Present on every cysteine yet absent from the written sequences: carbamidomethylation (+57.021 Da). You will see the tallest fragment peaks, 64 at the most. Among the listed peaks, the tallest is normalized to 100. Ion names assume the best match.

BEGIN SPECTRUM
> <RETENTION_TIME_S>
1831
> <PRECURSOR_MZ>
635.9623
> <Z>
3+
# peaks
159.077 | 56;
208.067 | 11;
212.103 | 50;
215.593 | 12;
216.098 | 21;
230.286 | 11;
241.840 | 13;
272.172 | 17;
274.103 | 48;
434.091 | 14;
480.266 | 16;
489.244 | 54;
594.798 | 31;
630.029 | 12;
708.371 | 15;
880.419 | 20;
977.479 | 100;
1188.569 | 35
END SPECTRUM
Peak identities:
- 159.08: b2
- 212.10: internal-PN
- 216.10: internal-SQ
- 272.17: y2
- 274.10: b3
- 480.27: y4
- 489.24: y9^2+
- 594.80: y11^2+
- 708.37: y6
- 880.42: y8
- 977.48: y9
- 1188.57: y11
Possible identities:
1. SADASQGTPNPGDEVAHPR, good
Mods: none
Molecular formula: C77H120N26O31
Error: +2.0 ppm
Share of listed intensity explained: 86%
Bonds covered: 8 of 18
From protein: tRNA (guanine-N(7)-)-methyltransferase (trmB, Q1LJU9)
Location: 23-41
Protein's organism: Cupriavidus metallidurans
Order not fixed by the main ion series: S1-A2, A4-T8, P9-N10, G12-D13, E14-V15, A16-H17, P18-R19

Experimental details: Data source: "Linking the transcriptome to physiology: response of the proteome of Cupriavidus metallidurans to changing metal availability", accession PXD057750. Biological source: Cupriavidus metallidurans CH34. Experimental condition: medium: Tris-buffered mineral salt medium with sodium gluconate. The peptides result from digestion with trypsin. Acquisition details: instrument Orbitrap Exploris 480, fragmentation HCD.